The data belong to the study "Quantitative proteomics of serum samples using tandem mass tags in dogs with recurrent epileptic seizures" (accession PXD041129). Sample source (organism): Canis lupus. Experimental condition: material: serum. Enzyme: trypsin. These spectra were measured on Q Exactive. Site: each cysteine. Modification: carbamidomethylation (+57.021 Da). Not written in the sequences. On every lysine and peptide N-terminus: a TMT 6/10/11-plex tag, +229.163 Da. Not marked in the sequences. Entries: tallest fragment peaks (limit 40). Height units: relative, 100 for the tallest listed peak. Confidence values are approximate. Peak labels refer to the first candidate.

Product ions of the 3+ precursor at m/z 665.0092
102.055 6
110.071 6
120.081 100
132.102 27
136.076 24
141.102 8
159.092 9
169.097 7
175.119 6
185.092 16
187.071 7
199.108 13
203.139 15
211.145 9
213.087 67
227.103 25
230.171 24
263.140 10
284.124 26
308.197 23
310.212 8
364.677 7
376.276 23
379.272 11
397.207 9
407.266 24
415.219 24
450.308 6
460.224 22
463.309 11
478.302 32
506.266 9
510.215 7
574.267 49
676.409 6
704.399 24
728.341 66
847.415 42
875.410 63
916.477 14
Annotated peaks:
y1: 132.102
y2: 203.139
y4: 415.219
b2: 460.224
b3: 574.267
b5: 728.341
b6: 875.410
y4-H2O: 397.207
a6: 847.415
int. AP-CO: 141.102
int. AP: 169.097
int. PD-CO: 185.092
int. DA: 187.071
int. PE-CO: 199.108
int. PL: 211.145
int. PD: 213.087
int. PE: 227.103
int. PDA: 284.124
int. PPL: 308.197
int. PLV: 310.212
int. PPLV: 407.266
int. PPLVA: 478.302
E immonium: 102.055
F immonium: 120.081
tag ion: 230.171
Top candidate: DDNPGFPPLVAPEPDAL (confidence 0.90)
Modified residues: only the fixed ones | Elemental formula: C88[13C]4H138N19[15N]O29 | Intensity explained: 81% | Taxon: Canis lupus | Residues whose order the peaks leave open: D1-D2, P4-G5, P7-E13, P14-D15